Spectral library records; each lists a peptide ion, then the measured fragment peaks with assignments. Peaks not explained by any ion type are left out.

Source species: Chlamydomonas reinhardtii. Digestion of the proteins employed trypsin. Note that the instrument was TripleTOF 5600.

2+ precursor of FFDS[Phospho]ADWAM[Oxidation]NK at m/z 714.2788
<peaks>
120.084=68.7 "Imm-F"
159.089=6.2 "Imm-W"
244.132=6.2 "y2-NH3"
261.158=25.0 "y2"
267.151=100.0 "a2"
295.147=12.5 "b2"
344.194=18.7 "y3-CH4SO"
408.194=31.2 "y3"
415.234=12.5 "y4-CH4SO"
479.227=18.7 "y4"
601.313=12.5 "y5-CH4SO"
665.268=12.5 "b6-H3PO4"
665.279=12.5 "prec-H3PO4++"
665.305=31.2 "y5"
763.239=12.5 "b6"
780.335=31.2 "y6"
787.377=12.5 "y7-CH4SO"
920.393=12.5 "y8-H3PO4"
1035.415=31.2 "y9-H3PO4"
1133.421=12.5 "y9"
</peaks>
Confidence in the match: confident

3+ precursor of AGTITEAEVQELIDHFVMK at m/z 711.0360
<peaks>
230.113=50.0 "b3"
278.154=50.0 "y2"
315.203=25.0 "a4"
325.189=50.0 "b4-H2O"
343.191=25.0 "b4"
377.228=25.0 "y3"
426.238=25.0 "b5-H2O"
444.246=25.0 "b5"
661.358=75.0 "y5"
776.379=50.0 "y6"
844.423=50.0 "y14++"
889.459=50.0 "y7"
894.953=75.0 "y15++"
1002.555=100.0 "y8"
1131.597=50.0 "y9"
1132.593=50.0 "y9 13C"
1259.666=100.0 "y10"
</peaks>
Confidence in the match: confident